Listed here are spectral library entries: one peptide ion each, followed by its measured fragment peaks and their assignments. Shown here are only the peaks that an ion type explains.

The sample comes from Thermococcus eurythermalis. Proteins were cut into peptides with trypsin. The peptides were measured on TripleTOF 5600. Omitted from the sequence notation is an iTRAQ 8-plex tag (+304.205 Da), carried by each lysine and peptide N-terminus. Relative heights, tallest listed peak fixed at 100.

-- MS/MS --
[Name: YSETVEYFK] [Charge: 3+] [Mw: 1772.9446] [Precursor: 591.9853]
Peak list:
102.055|8 "Imm-E"
136.075|89 "Imm-Y"
305.210|18 "tag ion"
440.273|17 "a1"
451.315|100 "y1"
468.280|47 "b1"
537.294|13 "b2-H2O"
555.300|18 "b2"
598.381|64 "y2"
645.331|18 "y8-NH3^2+"
656.344|8 "a3"
684.350|50 "b3"
761.449|25 "y3"
767.402|42 "b4-H2O"
785.409|26 "b4"
866.456|14 "b5-H2O"
872.482|10 "y4-H2O"
884.461|16 "b5"
890.485|14 "y4"
1013.505|26 "b6"
Probability: 99%

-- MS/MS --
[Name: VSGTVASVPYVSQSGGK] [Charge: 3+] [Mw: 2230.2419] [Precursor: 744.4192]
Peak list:
216.097|10 "SQ internal"
233.128|76 "PY-CO internal"
261.122|73 "PY internal"
305.209|19 "tag ion"
360.192|24 "VPY internal"
376.281|7 "a1"
404.279|60 "b1"
451.318|19 "y1"
473.297|7 "b2-H2O"
491.312|15 "b2"
508.338|21 "y2"
548.330|13 "b3"
565.361|57 "y3"
621.385|7 "a4"
631.369|23 "b4-H2O"
649.378|55 "b4"
652.389|62 "y4"
730.442|16 "b5-H2O"
748.448|31 "b5"
763.434|9 "y5-NH3"
780.453|10 "y5"
819.493|34 "b6"
849.459|6 "y6-H2O"
867.474|30 "y6"
888.509|100 "b7-H2O"
906.520|79 "b7"
966.552|13 "y7"
977.596|9 "a8"
987.575|52 "b8-H2O"
1005.586|26 "b8"
1129.621|8 "y8"
1226.669|30 "y9"
Probability: 99%